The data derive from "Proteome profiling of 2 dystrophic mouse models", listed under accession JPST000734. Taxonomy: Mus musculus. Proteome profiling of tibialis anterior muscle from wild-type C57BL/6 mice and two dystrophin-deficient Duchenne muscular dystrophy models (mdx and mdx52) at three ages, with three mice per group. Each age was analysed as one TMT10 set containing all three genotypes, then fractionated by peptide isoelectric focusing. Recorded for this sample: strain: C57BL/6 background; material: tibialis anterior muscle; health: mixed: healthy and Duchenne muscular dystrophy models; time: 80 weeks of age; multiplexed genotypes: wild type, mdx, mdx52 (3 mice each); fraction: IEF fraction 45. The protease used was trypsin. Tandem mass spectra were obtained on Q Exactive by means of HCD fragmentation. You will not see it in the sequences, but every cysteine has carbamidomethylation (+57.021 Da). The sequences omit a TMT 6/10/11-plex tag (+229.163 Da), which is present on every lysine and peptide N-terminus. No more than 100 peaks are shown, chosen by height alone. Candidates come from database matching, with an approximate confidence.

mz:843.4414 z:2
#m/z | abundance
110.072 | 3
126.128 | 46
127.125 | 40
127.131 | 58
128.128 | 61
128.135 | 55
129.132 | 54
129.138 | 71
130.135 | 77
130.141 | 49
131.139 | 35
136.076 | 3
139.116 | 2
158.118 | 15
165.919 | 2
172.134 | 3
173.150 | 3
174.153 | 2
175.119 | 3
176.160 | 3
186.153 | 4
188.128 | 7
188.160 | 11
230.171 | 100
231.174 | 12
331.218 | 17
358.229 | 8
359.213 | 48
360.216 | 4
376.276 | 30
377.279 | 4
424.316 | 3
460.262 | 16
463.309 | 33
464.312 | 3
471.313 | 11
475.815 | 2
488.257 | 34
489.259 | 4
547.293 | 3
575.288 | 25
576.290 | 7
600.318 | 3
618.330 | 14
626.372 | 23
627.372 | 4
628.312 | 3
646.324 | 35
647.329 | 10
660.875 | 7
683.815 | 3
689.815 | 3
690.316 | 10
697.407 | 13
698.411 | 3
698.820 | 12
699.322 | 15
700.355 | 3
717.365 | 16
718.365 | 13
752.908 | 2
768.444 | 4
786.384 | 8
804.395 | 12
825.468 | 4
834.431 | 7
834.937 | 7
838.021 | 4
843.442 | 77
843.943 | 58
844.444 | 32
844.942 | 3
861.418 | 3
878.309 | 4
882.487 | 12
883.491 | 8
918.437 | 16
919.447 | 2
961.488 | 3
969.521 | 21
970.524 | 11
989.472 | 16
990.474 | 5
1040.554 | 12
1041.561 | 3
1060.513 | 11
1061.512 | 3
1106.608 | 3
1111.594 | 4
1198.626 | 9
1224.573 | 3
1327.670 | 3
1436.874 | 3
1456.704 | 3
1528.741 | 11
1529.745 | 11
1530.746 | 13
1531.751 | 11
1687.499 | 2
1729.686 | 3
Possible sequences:
- EESAASGGAAYSK (99%)
Elemental formula: C66[13C]8H118N16[15N]2O26 | Precursor mass error: +0.5 ppm | Share of listed intensity explained: 87% | Cleavages seen: 12 of 12 | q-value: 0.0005 | Protein: Thyroid hormone receptor-associated protein 3 (Thrap3, Q569Z6) | Residues: 334-346 | Precursor neutral mass: 1684.868 Da | Residues whose order the peaks leave open: none
What each peak is: 376.276 y1, 463.309 y2, 626.372 y3, 697.407 y4, 768.444 y5, 825.468 y6, 882.487 y7, 969.521 y8, 1040.554 y9, 1111.594 y10, 1198.626 y11, 1327.670 y12, 359.213 b1, 488.257 b2, 575.288 b3, 646.324 b4, 717.365 b5, 804.395 b6, 861.418 b7, 918.437 b8, 989.472 b9, 1060.513 b10, 628.312 b4-H2O, 786.384 b6-H2O, 331.218 a1, 460.262 a2, 547.293 a3, 618.330 a4, 834.431 p-H2O²⁺, 843.442 p²⁺, 136.076 immonium Y, 230.171 intact tag, 126.128 tag reporter, 127.125 tag reporter, 127.131 tag reporter, 128.128 tag reporter, 128.135 tag reporter, 129.132 tag reporter, 129.138 tag reporter, 130.135 tag reporter, 130.141 tag reporter, 131.139 tag reporter, 231.174 intact tag iso1, 360.216 b1 iso1, 377.279 y1 iso1, 464.312 y2 iso1, 489.259 b2 iso1, 576.290 b3 iso1, 627.372 y3 iso1, 647.329 b4 iso1, 698.411 y4 iso1, 718.365 b5 iso1, 834.937 p-H2O²⁺ iso1, 843.943 p²⁺ iso1, 844.444 p²⁺ iso2, 844.942 p²⁺ iso3, 883.491 y7 iso1, 919.447 b8 iso1, 970.524 y8 iso1, 990.474 b9 iso1, 1041.561 y9 iso1, 1061.512 b10 iso1